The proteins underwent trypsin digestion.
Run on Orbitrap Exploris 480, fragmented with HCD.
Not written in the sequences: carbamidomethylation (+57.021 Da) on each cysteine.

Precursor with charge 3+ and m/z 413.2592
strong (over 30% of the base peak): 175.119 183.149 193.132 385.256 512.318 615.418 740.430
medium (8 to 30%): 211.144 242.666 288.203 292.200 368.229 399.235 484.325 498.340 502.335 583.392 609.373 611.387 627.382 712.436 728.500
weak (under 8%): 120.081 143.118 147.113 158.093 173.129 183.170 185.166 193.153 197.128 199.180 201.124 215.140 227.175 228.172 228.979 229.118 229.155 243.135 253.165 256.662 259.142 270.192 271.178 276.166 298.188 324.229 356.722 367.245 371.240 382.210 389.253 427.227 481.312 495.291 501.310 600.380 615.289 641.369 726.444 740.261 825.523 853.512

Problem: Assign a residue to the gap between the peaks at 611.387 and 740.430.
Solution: A residue mass of 129.043, that of glutamate (E), matches the observed gap of 129.043.

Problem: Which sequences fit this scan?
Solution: IRELVELPLR
ID confidence: confident, 99%

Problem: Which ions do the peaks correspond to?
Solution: 175.119: y1, 288.203: y2, 385.256: y3, 193.132: y3++, 498.340: y4, 627.382: y5, 726.444: y6, 270.192: b2, 399.235: b3, 512.318: b4, 256.662: b4++, 611.387: b5, 740.430: b6, 853.512: b7, 158.093: y1-NH3, 271.178: y2-NH3, 367.245: y3-H2O, 368.229: y3-NH3, 481.312: y4-NH3, 609.373: y5-H2O, 253.165: b2-NH3, 382.210: b3-NH3, 495.291: b4-NH3, 371.240: a3, 484.325: a4, 583.392: a5, 712.436: a6, 825.523: a7, 183.149: LP-CO internal, 201.124: VE-CO internal, 211.144: LP internal, 215.140: EL-CO internal, 229.118: VE internal, 243.135: EL internal, 324.229: LPL internal

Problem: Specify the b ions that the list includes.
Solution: b2, b3, b4, b5, b6 and b7.

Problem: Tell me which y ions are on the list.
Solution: y1, y2, y3, y4, y5 and y6.

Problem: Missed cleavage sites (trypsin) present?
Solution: The missed-cleavage count is 1, with no cut after R2.